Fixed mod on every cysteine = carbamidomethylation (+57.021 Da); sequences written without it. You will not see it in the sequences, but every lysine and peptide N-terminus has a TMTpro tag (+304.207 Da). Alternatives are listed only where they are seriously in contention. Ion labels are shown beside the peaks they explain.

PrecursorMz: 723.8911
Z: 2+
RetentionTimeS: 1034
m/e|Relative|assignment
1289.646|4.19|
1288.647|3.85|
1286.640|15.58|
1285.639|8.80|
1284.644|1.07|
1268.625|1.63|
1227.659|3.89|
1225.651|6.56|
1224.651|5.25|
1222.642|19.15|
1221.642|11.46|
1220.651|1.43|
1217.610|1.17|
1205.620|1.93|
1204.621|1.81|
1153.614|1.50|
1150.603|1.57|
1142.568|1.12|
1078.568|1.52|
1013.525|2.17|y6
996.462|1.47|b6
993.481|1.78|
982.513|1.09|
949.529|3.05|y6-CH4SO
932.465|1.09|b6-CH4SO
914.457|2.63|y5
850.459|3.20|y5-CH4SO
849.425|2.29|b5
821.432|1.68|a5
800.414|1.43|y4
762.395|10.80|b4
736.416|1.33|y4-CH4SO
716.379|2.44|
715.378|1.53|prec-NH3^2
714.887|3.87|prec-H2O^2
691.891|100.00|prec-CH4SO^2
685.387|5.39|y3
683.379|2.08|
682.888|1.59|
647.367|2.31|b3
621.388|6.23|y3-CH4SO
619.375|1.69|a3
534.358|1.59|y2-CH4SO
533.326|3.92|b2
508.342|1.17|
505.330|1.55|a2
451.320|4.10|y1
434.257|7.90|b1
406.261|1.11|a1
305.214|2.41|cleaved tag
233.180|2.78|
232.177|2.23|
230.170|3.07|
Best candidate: EVNDSM[Oxidation]K, probability 0.99
Theoretical neutral mass: 1445.7681 Da; Mass error: -0.3 ppm; Matched intensity: 61%; Bond coverage: 6 of 6; Protein match: Exportin-7 (Xpo7, Q9EPK7); Order not shown by the fragments: none

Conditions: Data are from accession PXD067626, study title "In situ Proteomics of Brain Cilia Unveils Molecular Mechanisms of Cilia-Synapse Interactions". The sample is from Mus musculus. Sample conditions: extract: streptavidin-enriched biotinylated proteins; fraction: fraction 3. Digest: trypsin. Fragmentation type: HCD.